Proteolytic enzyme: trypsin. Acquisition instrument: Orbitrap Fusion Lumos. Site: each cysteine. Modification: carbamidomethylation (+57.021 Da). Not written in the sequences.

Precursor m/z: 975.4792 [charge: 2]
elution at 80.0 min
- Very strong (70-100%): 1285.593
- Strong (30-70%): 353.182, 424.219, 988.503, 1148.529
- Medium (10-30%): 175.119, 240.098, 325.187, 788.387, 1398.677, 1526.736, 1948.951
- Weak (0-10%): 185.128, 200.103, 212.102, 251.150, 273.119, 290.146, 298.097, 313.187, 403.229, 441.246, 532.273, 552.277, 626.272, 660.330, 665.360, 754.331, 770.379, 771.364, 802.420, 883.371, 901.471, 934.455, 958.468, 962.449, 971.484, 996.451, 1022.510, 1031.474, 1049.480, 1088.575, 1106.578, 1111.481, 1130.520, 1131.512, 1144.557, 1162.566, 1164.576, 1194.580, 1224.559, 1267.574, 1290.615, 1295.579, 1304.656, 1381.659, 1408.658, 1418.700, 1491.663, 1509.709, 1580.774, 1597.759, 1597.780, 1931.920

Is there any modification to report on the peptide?
Yes, the peptide has cyclisation to pyroglutamate on the N-terminus.

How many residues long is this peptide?
Residue count: 16.

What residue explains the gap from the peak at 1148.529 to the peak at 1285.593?
The separation is 137.064, consistent with histidine (H) at residue mass 137.059.

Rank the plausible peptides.
(-17.03)-QQIAQIHCSIQQELDR
Certainty: almost certain, 99%
Other possibilities: nothing close

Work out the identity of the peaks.
m/z 1285.59: y10
m/z 1148.53: y9
m/z 353.18: b3
m/z 424.22: b4
m/z 988.50: y8
m/z 1398.68: y11
m/z 325.19: a3
m/z 175.12: y1
m/z 1526.74: y12
m/z 788.39: y6
m/z 240.10: b2
m/z 1597.78: y13
m/z 552.28: b5
m/z 1509.71: y12-NH3
m/z 901.47: y7
m/z 802.42: b7
m/z 1131.51: y9-NH3
m/z 660.33: y5
m/z 403.23: y3
m/z 313.19: int(QIA)
m/z 1267.57: y10-H2O
m/z 665.36: b6
m/z 298.10: int(HC)
m/z 532.27: y4
m/z 441.25: int(QIAQ)
m/z 771.36: y6-NH3
m/z 200.10: int(AQ)
m/z 1049.48: b9
m/z 962.45: b8
m/z 251.15: int(IH)
m/z 1144.56: b10-H2O
m/z 1031.47: b9-H2O
m/z 1290.62: b11
m/z 1130.52: y9-H2O
m/z 1381.66: y11-NH3
m/z 934.46: a8
m/z 185.13: int(IA)
m/z 1162.57: b10
m/z 212.10: a2
m/z 770.38: y6-H2O
m/z 290.15: y2
m/z 273.12: y2-NH3
m/z 971.48: y8-NH3

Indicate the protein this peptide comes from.
Uncharacterized protein (g.29387, A0A1B6EJR1, Cuerna arida), residues 9 to 24 (other genes whose proteins hold it: 1).